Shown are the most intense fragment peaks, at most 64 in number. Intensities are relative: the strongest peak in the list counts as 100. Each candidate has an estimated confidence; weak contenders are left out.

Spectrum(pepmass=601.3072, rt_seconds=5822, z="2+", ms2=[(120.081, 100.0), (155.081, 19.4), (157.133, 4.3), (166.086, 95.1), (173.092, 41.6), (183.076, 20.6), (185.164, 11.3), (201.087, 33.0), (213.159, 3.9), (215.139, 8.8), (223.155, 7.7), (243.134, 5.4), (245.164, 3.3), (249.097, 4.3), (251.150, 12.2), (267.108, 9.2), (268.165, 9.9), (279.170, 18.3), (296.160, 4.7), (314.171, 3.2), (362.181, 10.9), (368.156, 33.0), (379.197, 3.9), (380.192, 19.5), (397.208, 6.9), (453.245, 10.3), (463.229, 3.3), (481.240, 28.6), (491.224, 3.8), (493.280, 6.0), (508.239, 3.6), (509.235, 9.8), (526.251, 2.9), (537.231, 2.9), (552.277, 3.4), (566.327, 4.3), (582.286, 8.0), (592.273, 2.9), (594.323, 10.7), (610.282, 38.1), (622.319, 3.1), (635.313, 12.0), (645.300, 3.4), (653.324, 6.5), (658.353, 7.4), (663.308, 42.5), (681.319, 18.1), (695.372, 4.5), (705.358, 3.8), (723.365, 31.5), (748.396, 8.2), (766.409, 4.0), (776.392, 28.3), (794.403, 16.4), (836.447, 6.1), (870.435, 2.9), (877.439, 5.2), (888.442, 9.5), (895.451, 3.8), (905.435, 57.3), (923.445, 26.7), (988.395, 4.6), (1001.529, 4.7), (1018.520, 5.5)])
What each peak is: 166.086 y1, 279.170 y2, 658.353 y5, 888.442 y7, 1001.529 y8, 201.087 b2, 314.171 b3, 681.319 b6, 794.403 b7, 923.445 b8, 870.435 y7-H2O, 183.076 b2-H2O, 296.160 b3-H2O, 397.208 b4-H2O, 526.251 b5-H2O, 663.308 b6-H2O, 776.392 b7-H2O, 905.435 b8-H2O, 1018.520 b9-H2O, 173.092 a2, 653.324 a6, 766.409 a7, 895.451 a8, 215.139 IT internal, 223.155 HI-CO internal, 243.134 IE internal, 249.097 EH-H2O internal, 251.150 HI internal, 267.108 EH internal, 362.181 EHI-H2O internal, 368.156 TEH internal, 380.192 EHI internal, 481.240 ITEH internal, 493.280 HIEL internal, 509.235 EHIE internal, 120.081 immonium F
Candidate peptides: {"EAITEHIELF": 0.99}
Modifications: none | Elemental formula: C55H84N12O18 | Calculated monoisotopic mass: 1200.6027 Da | Precursor mass error: -2.3 ppm | Bonds covered: 7 of 9 | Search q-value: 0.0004 | Observed mass: 1200.600 Da | Cleavage: one end was not made by the enzyme

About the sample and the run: organism=Marchantia polymorpha. Enzyme: trypsin. Spectra were recorded on Orbitrap Exploris 480 using HCD fragmentation.